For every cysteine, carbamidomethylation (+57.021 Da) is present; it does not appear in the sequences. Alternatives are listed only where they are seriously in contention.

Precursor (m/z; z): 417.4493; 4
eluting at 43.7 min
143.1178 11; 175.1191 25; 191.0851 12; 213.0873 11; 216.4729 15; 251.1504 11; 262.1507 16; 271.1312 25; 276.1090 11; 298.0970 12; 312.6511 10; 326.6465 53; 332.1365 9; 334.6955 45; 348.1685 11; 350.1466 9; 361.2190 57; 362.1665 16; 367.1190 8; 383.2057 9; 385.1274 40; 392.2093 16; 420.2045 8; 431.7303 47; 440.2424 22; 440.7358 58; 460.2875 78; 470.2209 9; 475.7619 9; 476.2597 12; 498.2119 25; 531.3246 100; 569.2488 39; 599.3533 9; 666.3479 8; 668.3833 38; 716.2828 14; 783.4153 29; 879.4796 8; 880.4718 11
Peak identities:
175.1191: y1
213.0873: internal PN[+0.9840]
251.1504: internal HL
262.1507: y2
298.0970: internal CH
334.6955: y6++
350.1466: internal PN[+0.9840]H
361.2190: y3
367.1190: b3-H2O
383.2057: y7-H2O++
385.1274: b3
392.2093: y7++
431.7303: y8-H2O++
440.7358: y8++
460.2875: y4
470.2209: a4
498.2119: b4
531.3246: y5
569.2488: b5
668.3833: y6
716.2828: b6
783.4153: y7
880.4718: y8
Top hit: SCHLAM[+15.9949]APN[+0.9840]HAVVSR
Chance of being right: 99%
Lower-ranked matches: -
Calculated monoisotopic mass: 1665.7715 Da
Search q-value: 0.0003
Protein's organism: Homo sapiens
Observed mass: 1665.768 Da

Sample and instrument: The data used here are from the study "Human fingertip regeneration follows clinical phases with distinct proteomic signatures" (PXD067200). Species of origin: Homo sapiens. Sample conditions: material: wound fluid; clinical group: fingertip amputation wound; treatment: silicone finger cap. Proteolysis: trypsin. What were the spectra measured on? Q Exactive HF.